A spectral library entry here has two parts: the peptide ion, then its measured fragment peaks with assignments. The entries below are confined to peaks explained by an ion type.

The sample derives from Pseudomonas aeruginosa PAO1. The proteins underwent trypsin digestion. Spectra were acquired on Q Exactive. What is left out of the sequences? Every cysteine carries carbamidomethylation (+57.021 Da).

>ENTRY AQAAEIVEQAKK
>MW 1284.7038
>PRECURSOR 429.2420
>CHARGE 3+
102.055(417) <E immonium>
129.102(770) <y1-H2O>
130.086(212) <y1-NH3>
147.113(413) <y1>
183.076(583) <b2-NH3>
200.103(843) <b2>
272.123(463) <int AAE>
275.207(156) <y2>
346.245(182) <y3>
385.208(167) <int AAEI>
463.767(287) <y8-H2O²⁺>
472.774(261) <y8²⁺>
474.303(185) <y4>
508.291(146) <y9²⁺>
543.811(312) <y10²⁺>
599.331(144) <y11-NH3²⁺>
603.345(756) <y5>
702.413(1000) <y6>
815.498(515) <y7>
944.540(183) <y8>
//
ID confidence: secure